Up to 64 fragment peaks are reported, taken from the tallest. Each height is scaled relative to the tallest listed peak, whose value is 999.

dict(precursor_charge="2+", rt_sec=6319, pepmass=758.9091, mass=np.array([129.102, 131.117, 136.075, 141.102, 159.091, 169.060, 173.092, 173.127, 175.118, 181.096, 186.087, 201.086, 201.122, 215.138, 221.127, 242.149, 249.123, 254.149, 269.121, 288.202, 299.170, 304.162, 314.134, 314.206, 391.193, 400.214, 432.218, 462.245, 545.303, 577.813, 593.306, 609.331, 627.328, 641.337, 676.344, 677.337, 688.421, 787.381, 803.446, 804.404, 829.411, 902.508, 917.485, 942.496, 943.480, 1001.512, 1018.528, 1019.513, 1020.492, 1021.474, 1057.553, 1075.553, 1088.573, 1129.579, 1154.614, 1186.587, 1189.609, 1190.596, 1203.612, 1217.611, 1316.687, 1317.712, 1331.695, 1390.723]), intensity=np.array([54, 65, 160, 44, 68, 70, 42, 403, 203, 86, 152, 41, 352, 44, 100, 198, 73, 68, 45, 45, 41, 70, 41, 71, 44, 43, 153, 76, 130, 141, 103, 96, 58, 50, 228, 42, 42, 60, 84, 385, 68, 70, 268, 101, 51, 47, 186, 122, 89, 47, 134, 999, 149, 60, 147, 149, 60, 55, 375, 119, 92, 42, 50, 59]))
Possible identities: {"SLLQGTIQMIQER": 0.99}
Mods: none
Theoretical neutral mass: 1515.8079 Da
Mass error: -2.8 ppm
Share of listed intensity explained: 60%
Protein: Cell surface hyaluronidase CEMIP2 (CEMIP2, Q9UHN6)
Precursor neutral mass: 1515.804 Da
Residues the ladder does not order: S1-L2
Labelled peaks: 175.12 is y1, 304.16 is y2, 432.22 is y3, 545.30 is y4, 676.34 is y5, 804.40 is y6, 917.49 is y7, 1018.53 is y8, 1075.55 is y9, 1203.61 is y10, 1316.69 is y11, 201.12 is b2, 314.21 is b3, 787.38 is y6-NH3, 1001.51 is y8-NH3, 1186.59 is y10-NH3, 593.31 is y10-H2O++, 173.13 is a2, 186.09 is internal-QG, 215.14 is internal-TI, 242.15 is internal-LQ, 299.17 is internal-LQG

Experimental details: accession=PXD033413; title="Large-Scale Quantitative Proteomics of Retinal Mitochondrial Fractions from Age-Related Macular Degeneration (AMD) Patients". Biological source: Homo sapiens. Enzymatic digestion was performed using trypsin. MS used: Orbitrap Fusion Lumos.